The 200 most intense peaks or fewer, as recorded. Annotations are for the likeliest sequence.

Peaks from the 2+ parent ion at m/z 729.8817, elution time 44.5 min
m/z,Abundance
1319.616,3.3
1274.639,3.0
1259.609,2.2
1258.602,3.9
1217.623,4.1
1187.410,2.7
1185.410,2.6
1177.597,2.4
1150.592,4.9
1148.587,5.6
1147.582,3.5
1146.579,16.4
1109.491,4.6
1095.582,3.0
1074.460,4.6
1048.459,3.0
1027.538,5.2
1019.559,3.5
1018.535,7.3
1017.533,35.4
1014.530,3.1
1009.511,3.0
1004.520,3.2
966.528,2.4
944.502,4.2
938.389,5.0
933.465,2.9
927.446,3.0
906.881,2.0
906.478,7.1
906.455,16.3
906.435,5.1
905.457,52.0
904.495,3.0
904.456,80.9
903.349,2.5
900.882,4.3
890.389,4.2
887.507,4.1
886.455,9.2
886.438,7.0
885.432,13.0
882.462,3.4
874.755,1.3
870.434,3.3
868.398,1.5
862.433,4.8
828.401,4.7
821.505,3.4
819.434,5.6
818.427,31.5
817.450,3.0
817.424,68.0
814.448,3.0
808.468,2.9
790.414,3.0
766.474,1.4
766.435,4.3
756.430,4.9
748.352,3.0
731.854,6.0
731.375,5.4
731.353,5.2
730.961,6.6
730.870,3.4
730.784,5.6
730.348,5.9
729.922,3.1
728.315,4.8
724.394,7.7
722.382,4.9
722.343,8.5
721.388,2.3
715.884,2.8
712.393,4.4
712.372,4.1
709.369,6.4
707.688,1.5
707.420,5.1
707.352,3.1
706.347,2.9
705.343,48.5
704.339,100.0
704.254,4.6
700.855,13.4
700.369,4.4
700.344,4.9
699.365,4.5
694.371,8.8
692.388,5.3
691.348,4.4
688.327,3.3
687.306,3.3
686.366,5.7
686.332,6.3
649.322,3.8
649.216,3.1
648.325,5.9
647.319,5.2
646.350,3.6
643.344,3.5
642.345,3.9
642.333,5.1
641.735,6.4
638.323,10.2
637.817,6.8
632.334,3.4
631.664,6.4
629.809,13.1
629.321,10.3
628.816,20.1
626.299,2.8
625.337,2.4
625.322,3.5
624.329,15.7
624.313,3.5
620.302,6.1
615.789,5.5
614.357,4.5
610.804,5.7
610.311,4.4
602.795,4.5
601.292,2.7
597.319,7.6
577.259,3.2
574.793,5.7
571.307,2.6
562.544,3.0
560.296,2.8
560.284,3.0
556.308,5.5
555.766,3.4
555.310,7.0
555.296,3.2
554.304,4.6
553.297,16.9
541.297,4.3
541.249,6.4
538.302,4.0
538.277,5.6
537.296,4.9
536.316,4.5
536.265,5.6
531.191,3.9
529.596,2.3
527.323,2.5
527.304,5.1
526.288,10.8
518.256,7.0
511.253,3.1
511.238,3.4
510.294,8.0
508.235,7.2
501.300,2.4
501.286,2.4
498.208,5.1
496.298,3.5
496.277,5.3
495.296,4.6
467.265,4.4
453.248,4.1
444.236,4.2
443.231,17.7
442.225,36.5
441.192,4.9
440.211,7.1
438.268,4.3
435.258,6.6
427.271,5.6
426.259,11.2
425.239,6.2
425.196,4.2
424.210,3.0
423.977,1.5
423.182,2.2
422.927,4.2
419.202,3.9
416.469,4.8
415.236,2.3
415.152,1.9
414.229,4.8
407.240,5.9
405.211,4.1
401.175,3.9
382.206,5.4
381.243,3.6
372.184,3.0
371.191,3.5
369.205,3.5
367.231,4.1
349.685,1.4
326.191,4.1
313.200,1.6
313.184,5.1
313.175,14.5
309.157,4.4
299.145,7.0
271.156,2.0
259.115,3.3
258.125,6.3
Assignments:
- y4, 560.284
- y5, 647.319
- y6, 704.339
- y7, 817.424
- y8, 904.456
- y9, 1017.533
- y10, 1146.579
- y11, 1274.639
- y11(2+), 637.817
- y12(2+), 694.371
- b3, 313.184
- b4, 442.225
- b5, 555.310
- b6, 642.333
- b10, 1027.538
- y6-18, 686.332
- y6-17, 687.306
- y8-18, 886.455
- y11-18(2+), 628.816
- b4-18, 424.210
- b4-17, 425.196
- b5-18, 537.296
- b5-17, 538.277
- b6-18, 624.329
- b6-17, 625.322
- b10-18, 1009.511
- a4, 414.229
- int LQE, 371.191
- a4 13C, 415.236
- b4 13C, 443.231
- b4 13C2, 444.236
- b6-18 13C, 625.337
- y11-18(2+) 13C, 629.321
- y11(2+) 13C, 638.323
- y6 13C, 705.343
- y6 13C2, 706.347
- y7 13C, 818.427
- y7 13C2, 819.434
- y8 13C, 905.457
- y8 13C2, 906.455
- y9 13C, 1018.535
- y10 13C, 1147.582
Suggested sequence: ALQELSIGSQWAR, probability 99%
Modified residues: none; Calculated monoisotopic mass: 1457.7627 Da; Precursor error: -9.5 ppm; Stretches of unproven order: W11-R13

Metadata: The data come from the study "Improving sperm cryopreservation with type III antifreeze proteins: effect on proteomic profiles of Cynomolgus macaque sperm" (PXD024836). Sample conditions: organism: Macaca fascicularis; material: sperm. The protease used was trypsin. Measurements were performed with timsTOF Pro as the instrument.